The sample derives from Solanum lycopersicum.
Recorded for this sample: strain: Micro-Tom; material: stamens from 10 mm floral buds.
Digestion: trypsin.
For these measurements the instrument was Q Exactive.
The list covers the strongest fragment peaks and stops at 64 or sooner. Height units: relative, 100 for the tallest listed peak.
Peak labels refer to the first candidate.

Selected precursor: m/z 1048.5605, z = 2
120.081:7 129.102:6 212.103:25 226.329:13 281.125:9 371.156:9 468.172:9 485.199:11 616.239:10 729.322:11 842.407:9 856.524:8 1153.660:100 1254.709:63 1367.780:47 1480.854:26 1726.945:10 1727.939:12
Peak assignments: y7 856.52, y10 +PAE 1153.66, y11 +T 1254.71, y12 +L 1367.78, y15 +DML 1726.95, b2 +NP 212.10, b5 +SAD 485.20, b6 +M 616.24, b7 +L 729.32, b8 +L 842.41, b3-H2O 281.13, b5-NH3 468.17, internal PSAD 371.16, y15 iso1 1727.94
Leading candidate: NPSADMLLTPAELNLDLIR
Chance of being right: 90%
PTMs: none; Backbone bonds with an ion: 8 of 18; Protein: Fructokinase-2 (FRK2, Q42896); Residues: 116-134; Species: Solanum lycopersicum; Precursor neutral mass: 2095.106 Da; Stretches of unproven order: N1-P2, S3-A4, P10-E12, L13-R19